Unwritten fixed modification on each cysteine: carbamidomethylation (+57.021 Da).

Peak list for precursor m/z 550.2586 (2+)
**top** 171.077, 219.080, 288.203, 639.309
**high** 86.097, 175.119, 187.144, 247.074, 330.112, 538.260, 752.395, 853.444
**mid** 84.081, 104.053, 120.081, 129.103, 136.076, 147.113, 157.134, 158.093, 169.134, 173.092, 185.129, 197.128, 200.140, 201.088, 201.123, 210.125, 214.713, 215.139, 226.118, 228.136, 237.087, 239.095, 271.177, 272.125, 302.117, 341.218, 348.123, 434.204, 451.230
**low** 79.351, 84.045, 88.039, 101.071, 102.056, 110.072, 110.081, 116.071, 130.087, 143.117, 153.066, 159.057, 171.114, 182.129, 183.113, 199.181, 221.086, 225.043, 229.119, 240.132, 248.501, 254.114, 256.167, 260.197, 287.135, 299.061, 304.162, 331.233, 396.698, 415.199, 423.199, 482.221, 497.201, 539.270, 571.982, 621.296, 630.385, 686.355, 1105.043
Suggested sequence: DMTLTSFER (confidence 0.99)
Elemental formula: C46H74N12O17S
Error: +1.0 ppm
Backbone bonds with an ion: 7 of 8
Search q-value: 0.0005
What each peak is:
y(1): 175.119
y(2): 304.162
y(3): 451.230
y(4): 538.260
y(5): 639.309
y(6): 752.395
y(7): 853.444
b(2): 247.074
b(3): 348.123
y(1)-NH3: 158.093
y(2)-NH3: 287.135
y(3)-NH3: 434.204
y(5)-H2O: 621.296
b(3)-H2O: 330.112
a(1): 88.039
a(2): 219.080
internal TL-CO: 187.144
internal TL-H2O: 197.128
internal TL: 215.139
Imm-E-H2O: 84.045
Imm-L/I: 86.097
Imm-E: 102.056
Imm-M: 104.053
Imm-F: 120.081

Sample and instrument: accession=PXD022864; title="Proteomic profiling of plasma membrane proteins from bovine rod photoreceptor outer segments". Species in the dataset: Bos taurus and Mus musculus. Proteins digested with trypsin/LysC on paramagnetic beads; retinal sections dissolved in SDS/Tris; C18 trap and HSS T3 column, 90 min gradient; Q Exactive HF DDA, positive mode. The sample: material: retina serial section; section number: 2. Cleavage enzyme: trypsin. The instrument in this experiment was Q Exactive HF; ions were fragmented by HCD.